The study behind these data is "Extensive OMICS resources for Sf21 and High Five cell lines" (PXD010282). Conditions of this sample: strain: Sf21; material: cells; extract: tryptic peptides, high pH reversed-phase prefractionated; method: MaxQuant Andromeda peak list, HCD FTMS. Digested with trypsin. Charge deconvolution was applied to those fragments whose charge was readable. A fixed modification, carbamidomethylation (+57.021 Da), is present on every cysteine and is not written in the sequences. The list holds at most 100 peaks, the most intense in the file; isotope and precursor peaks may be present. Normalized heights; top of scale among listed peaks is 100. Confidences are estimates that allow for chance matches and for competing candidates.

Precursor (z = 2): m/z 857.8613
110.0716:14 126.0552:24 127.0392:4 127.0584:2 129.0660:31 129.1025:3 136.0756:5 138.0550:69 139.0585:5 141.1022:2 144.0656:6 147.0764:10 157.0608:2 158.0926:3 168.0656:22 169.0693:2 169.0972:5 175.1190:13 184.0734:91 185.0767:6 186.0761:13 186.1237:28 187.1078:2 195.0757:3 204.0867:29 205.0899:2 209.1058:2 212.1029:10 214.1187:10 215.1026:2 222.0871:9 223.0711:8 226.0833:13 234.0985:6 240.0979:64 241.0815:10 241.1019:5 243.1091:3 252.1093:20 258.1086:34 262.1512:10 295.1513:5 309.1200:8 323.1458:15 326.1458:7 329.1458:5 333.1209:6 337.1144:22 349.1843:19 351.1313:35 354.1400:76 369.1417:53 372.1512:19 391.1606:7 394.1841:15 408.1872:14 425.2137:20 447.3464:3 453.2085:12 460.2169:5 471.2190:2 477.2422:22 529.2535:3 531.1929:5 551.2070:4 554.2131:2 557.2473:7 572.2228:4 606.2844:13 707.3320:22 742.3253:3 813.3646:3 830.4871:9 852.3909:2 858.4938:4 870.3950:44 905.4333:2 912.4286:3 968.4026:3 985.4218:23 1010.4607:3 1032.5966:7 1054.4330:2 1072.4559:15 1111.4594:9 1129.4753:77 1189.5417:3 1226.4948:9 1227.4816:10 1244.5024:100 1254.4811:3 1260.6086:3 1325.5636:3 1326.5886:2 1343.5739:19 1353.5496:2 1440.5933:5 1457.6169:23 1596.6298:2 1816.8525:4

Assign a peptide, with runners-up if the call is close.
EQNVDGSDYTEQSSR
Confidence: 0.99

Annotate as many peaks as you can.
  1244.5024 y11+
  1129.4753 y10+
  354.1400 b3-H2O+
  240.0979 b2-H2O+
  870.3950 y7+
  258.1086 b2+
  186.1237 internal-NV-CO
  985.4218 y8+
  1457.6169 y13+
  707.3320 y6+
  477.2422 y4+
  372.1512 b3+
  1343.5739 y12+
  349.1843 y3+
  1072.4559 y9+
  606.2844 y5+
  175.1190 y1+
  453.2085 b4-H2O+
  241.0815 b2-NH3+
  214.1187 internal-NV
  262.1512 y2+
  1227.4816 y11-NH3+
  1111.4594 y10-H2O+
  1226.4948 y11-H2O+
  329.1458 internal-NVD
  136.0756 imm Y
  1440.5933 y13-NH3+
  460.2169 y4-NH3+
  241.1019 b2-H2O+ isotope
  1325.5636 y12-H2O+
  243.1091 internal-QN
  968.4026 y8-NH3+
  158.0926 y1-NH3+
  471.2190 b4+
  215.1026 internal-VD
  852.3909 y7-H2O+
  187.1078 internal-VD-CO